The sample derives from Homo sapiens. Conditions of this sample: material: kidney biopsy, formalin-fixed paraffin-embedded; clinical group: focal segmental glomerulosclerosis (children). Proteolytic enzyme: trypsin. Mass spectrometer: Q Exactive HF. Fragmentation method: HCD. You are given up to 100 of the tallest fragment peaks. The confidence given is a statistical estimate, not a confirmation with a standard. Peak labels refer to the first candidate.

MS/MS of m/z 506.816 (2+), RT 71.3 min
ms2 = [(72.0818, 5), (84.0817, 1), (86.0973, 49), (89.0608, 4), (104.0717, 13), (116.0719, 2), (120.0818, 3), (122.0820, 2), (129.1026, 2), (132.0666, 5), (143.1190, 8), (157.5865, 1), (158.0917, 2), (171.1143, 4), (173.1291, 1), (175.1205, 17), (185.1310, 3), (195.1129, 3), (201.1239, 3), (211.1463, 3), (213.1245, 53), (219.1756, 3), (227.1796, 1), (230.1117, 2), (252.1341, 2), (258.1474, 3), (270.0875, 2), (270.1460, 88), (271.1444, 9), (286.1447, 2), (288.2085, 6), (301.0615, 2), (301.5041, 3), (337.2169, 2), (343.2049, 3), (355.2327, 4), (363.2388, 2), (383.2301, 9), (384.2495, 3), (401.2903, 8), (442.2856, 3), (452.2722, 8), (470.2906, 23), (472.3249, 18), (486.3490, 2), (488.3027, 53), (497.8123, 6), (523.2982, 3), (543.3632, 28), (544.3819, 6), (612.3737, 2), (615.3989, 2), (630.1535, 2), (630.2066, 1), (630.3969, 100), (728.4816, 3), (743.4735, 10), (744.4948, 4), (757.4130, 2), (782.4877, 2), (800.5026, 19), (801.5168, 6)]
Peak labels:
630.3969 y6
270.1460 b3
213.1245 b2
86.0973 Imm-L/I
543.3632 y5
800.5026 y8
472.3249 y4
175.1205 y1
743.4735 y7
383.2301 b4
401.2903 y3
143.1190 int. GL-CO
497.8123 p-H2O++
355.2327 a4
171.1143 int. GL
195.1129 b2-H2O
201.1239 int. LS
258.1474 int. GLS
185.1310 a2
782.4877 y8-H2O
252.1341 b3-H2O
363.2388 y7-H2O++
158.0917 y1-NH3
173.1291 int. LS-CO
Call: (+27.99)-LAGLSAALLR
Assignment confidence: 85%
Runners-up: something unlisted - 15%
Modifications: formylation on the N-terminus
Calculated monoisotopic mass: 1011.6077 Da
Intensity explained: 69%
Backbone bonds with an ion: 7 of 9
Source protein: Succinate-semialdehyde dehydrogenase, mitochondrial (ALDH5A1, P51649)
Position in protein: 51-60
Precursor neutral mass: 1011.617 Da